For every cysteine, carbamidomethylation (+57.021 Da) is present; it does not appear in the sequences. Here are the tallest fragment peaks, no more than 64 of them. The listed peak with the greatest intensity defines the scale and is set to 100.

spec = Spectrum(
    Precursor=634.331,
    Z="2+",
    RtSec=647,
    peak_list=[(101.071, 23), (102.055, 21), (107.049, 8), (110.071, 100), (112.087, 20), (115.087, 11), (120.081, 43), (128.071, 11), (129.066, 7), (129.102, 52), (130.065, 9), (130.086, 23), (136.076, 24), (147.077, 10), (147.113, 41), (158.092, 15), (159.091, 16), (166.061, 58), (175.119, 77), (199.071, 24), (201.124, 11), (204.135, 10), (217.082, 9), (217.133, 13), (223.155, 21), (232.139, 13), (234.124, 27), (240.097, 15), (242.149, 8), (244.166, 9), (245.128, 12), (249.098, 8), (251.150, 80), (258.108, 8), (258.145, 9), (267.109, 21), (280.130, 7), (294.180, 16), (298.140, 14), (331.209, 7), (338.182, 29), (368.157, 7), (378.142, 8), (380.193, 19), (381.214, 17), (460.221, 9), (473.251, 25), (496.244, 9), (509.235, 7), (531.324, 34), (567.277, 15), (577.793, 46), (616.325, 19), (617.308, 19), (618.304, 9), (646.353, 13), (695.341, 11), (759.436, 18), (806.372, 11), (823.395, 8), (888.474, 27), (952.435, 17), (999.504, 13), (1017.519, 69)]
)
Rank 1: IHEELDTVVGR, probable, 90%
Mods: none
Chemical formula: C54H90N16O19
Calculated mass: 1266.6568 Da
Explained intensity: 49%
Backbone bonds with an ion: 9 of 10
Protein match: Cytochrome P450 1A2 (Cyp1a2, P00186)
Protein's organism: Mus musculus
Annotated peaks:
immonium H 110.07
b2 251.15
y1 175.12
y9 1017.52
y10 2+ 577.79
y5 531.32
y8 888.47
internal-DT-H2O 199.07
a2 223.16
immonium E 102.06
internal-HE 267.11
immonium R-NH3 112.09
b3 380.19
y7 759.44
y1-NH3 158.09
y2 232.14
y6 646.35
y9-H2O 999.50
internal-TV 201.12
internal-DT 217.08
internal-HE-H2O 249.10
y3 331.21
b4 509.24

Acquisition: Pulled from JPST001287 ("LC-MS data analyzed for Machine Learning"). The sample analysed here came from Mus musculus. Sample details: strain: C57BL/6; material: liver; health: healthy adult male; extract: tryptic and Lys-C peptides. Enzymatic digestion was performed using trypsin. The instrument was Q Exactive.